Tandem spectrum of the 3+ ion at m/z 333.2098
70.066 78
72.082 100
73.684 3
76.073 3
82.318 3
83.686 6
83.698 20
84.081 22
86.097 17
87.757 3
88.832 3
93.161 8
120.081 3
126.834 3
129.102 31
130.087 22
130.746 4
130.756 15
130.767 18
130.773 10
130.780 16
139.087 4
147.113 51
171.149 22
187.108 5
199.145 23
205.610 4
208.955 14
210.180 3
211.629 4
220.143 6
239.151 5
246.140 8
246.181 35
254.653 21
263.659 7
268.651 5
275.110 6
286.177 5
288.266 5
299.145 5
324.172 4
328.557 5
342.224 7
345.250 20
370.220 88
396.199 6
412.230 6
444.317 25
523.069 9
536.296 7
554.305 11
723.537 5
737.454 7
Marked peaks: 147.113: y1 +K, 246.181: y2 +V, 345.250: y3 +V, 444.317: y4 +V, 370.220: b3 +VRN, 554.305: b5 +PS, 129.102: y1-H2O, 130.087: y1-NH3, 239.151: b2-NH3, 536.296: b5-H2O, 268.651: b5-H2O²⁺, 342.224: a3, 171.149: internal VV-CO, 187.108: internal SV, 199.145: internal VV, 286.177: internal SVV, 70.066: immonium P, 72.082: immonium V, 84.081: immonium K-NH3
Sequence: VRNPSVVVK
Confidence: confident, 99%
PTMs: none | Chemical formula: C44H80N14O12 | Precursor mass error: -0.4 ppm | Explained intensity: 68% | From protein: Collagen alpha-3(VI) chain (COL6A3, P12111) | Position in protein: 1148-1156 | Measured neutral mass: 996.608 Da | Residues the ladder does not order: V1-N3, P4-S5

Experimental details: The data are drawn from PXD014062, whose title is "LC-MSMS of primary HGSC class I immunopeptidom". The biological source of the sample is Homo sapiens. Recorded for this sample: material: ovarian tumor tissue; clinical group: high-grade serous ovarian carcinoma; extract: MHC class I immunoprecipitated peptides (W6/32). Data were acquired on peptides that had not been treated with a protease. Instrument used: Q Exactive HF.